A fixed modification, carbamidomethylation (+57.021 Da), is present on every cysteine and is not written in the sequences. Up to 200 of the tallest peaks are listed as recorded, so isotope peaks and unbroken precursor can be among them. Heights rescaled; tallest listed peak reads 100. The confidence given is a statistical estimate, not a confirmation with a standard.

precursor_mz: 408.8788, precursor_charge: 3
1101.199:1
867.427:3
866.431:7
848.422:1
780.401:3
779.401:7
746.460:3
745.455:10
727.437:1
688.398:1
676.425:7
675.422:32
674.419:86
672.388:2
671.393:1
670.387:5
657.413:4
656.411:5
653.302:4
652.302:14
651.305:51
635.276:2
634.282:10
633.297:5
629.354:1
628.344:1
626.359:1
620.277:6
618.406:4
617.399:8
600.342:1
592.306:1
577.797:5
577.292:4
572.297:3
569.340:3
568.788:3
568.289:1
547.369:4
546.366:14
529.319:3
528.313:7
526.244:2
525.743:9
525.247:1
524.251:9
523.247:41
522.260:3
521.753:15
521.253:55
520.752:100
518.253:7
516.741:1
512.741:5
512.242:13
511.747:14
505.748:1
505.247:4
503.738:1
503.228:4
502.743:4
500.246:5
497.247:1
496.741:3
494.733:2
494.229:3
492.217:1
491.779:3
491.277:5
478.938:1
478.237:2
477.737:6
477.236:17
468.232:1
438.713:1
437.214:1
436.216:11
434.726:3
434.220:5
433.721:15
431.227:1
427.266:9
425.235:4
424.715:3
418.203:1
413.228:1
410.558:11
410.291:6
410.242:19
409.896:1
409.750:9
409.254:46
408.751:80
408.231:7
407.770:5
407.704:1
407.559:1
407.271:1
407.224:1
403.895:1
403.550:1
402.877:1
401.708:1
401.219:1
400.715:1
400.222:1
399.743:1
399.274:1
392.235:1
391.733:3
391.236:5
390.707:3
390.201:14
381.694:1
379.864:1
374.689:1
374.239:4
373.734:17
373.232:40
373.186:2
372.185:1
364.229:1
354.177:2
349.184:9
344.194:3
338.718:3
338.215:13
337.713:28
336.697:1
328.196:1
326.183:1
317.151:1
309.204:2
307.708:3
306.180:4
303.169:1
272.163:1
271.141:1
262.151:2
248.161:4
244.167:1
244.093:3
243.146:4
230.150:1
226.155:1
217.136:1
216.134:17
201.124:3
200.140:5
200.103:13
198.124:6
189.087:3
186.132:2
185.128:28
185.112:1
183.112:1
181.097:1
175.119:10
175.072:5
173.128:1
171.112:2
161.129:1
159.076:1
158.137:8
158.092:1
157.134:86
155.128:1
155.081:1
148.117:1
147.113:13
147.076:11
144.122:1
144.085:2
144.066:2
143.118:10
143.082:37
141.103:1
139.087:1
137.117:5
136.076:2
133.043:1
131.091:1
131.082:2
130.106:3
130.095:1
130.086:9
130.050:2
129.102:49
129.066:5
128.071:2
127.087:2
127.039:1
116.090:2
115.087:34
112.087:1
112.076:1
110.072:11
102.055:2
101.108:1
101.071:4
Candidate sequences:
* ALSSSKQSSSSR | very high
Mods: none
Elemental formula: C47H85N17O21
Theoretical neutral mass: 1223.6106 Da
Mass error: +3.2 ppm
Matched intensity: 42%
Observed mass: 1223.615 Da
Fragment annotation: Q immonium at 101.071, K immonium at 101.108, R-NH3 immonium at 112.087, int(SS-CO) at 147.076, a2 at 157.134, y1-NH3 at 158.092, a2 13C at 158.137, int(LS-CO) at 173.128, int(SS) at 175.072, y1 at 175.119, int(LS-H2O) at 183.112, b2 at 185.128, b2 13C at 186.132, int(SK-H2O) at 198.124, int(LS) at 201.124, int(SK) at 216.134, int(SK) 13C at 217.136, a3 at 244.167, y2 at 262.151, b3 at 272.163, y6-H2O++ at 317.151, int(SKQ-H2O) at 326.183, int(SKQ) at 344.194, y3 at 349.184, y7-NH3++ at 381.694, y7++ at 390.201, y7++ 13C at 390.707, precursor-H2O+++ at 402.877, y4-H2O at 418.203, y8-H2O++ at 424.715, int(SSKQ) at 431.227, y8++ at 433.721, y8++ 13C at 434.220, y8++ 13C2 at 434.726, y4 at 436.216, y9-H2O++ at 468.232, y9++ at 477.236, y9++ 13C at 477.737, y9++ 13C2 at 478.237, y10-H2O++ at 511.747, y10-NH3++ at 512.242, y10-NH3++ 13C at 512.741, y10++ at 520.752, y10++ 13C at 521.253, y10++ 13C2 at 521.753, y5 at 523.247, y5 13C at 524.251, y11-H2O++ at 568.289, y11++ at 577.292, y11++ 13C at 577.797, y6-H2O at 633.297, y6-NH3 at 634.282, y6 at 651.305, y7 at 779.401, y7 13C at 780.401, y8-H2O at 848.422, y8 at 866.431, y8 13C at 867.427

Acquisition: Sample source (organism): Homo sapiens. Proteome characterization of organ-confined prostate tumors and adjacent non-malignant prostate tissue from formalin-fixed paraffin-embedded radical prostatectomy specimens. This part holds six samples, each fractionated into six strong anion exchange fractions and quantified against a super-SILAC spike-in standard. Sample conditions: material: prostate tissue, FFPE radical prostatectomy; extract: whole cell protein extract, FASP digest; method: super-SILAC spike-in, SAX fractionation, Q Exactive. Proteolysis: trypsin. Peptide fragmentation: HCD.